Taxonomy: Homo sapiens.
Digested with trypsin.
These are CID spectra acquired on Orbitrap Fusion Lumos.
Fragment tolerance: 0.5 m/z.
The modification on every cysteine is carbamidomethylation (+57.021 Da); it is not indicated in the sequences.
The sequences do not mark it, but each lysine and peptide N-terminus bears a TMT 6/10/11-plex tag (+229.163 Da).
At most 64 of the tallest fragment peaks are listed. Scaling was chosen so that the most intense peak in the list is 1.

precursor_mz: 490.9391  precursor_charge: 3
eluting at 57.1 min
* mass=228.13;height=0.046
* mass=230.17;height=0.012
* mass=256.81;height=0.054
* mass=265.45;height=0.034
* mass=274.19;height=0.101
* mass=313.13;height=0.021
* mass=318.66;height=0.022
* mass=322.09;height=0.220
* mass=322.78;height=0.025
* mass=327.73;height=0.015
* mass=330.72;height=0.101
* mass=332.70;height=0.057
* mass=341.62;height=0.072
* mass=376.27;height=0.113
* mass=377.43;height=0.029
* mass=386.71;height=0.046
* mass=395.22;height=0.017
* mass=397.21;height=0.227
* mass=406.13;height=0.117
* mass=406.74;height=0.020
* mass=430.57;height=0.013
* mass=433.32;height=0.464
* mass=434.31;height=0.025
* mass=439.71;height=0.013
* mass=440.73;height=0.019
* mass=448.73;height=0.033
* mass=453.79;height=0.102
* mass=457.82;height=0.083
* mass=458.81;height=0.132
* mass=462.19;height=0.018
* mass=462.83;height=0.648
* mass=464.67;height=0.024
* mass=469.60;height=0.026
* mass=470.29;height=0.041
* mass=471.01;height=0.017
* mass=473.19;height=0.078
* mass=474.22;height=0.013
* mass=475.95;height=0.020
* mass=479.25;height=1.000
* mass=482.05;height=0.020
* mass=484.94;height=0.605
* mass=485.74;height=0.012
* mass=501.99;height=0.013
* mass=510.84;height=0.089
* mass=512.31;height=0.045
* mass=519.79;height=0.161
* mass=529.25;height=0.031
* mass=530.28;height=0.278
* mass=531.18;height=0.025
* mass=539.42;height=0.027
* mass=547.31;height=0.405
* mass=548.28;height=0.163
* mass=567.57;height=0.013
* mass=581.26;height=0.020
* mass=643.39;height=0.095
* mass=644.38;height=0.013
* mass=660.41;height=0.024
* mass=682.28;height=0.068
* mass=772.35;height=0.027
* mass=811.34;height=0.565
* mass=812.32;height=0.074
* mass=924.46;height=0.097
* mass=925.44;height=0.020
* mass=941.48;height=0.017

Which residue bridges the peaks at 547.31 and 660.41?
Here the gap is 113.10, a match for leucine or isoleucine (L/I) with its residue mass of 113.08.

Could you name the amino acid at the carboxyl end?
Lysine, K.

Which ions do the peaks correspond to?
274.19 y3²⁺; 330.72 y4²⁺; 332.70 b4-H2O²⁺; 341.62 b4²⁺; 376.27 y1; 377.43 y1 isotope; 397.21 b5-H2O²⁺; 406.13 b5²⁺; 433.32 y2; 434.31 y2 isotope; 453.79 b6-H2O²⁺; 462.83 b6²⁺; 484.94 precursor-H2O³⁺; 510.84 b7-H2O²⁺; 519.79 b7²⁺; 530.28 y3-NH3; 531.18 y3-NH3 isotope; 547.31 y3; 581.26 b3; 643.39 y4-NH3; 644.38 y4-NH3 isotope; 660.41 y4; 682.28 b4; 811.34 b5; 812.32 b5 isotope; 924.46 b6; 925.44 b6 isotope

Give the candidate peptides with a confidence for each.
FM[Oxidation]GTELNGK 99%

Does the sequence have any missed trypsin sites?
Missed cleavages: none.

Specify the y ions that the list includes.
y1, y2, y3 and y4.

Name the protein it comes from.
D-3-phosphoglycerate dehydrogenase (PHGDH, O43175), residues 138 to 146.

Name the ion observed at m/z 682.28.
The identity of the m/z 682.28 peak is b4: the first 4 residues (FMGT), charge 1+.